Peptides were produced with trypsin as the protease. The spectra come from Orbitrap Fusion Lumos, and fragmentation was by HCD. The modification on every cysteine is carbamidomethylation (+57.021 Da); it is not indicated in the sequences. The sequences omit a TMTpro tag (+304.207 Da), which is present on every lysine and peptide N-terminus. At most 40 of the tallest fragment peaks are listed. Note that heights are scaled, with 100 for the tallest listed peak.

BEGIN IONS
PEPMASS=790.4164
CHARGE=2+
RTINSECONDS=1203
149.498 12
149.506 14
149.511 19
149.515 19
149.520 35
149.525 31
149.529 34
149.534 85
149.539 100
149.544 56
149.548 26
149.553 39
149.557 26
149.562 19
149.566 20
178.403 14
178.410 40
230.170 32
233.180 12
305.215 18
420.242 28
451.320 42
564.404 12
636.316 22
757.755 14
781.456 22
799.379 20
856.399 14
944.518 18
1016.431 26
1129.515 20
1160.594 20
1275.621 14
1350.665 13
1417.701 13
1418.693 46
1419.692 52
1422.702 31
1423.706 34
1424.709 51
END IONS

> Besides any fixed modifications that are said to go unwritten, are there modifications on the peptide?
No, there is none to report.

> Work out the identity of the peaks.
451.320: y1 +K, 564.404: y2 +L, 781.456: y4 +GC, 944.518: y5 +Y, 1160.594: y7 +SE, 420.242: b1 +D, 636.316: b3 +SE, 799.379: b4 +Y, 856.399: b5 +G, 1016.431: b6 +C, 1129.515: b7 +L, 305.215: whole tag

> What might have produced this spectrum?
DSEYGCLK (confidence 99%)

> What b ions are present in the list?
b1, b3, b4, b5, b6 and b7.

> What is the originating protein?
Endoribonuclease Dicer (DICER1, Q9UPY3), residues 1636 to 1643.

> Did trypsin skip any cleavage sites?
There are none.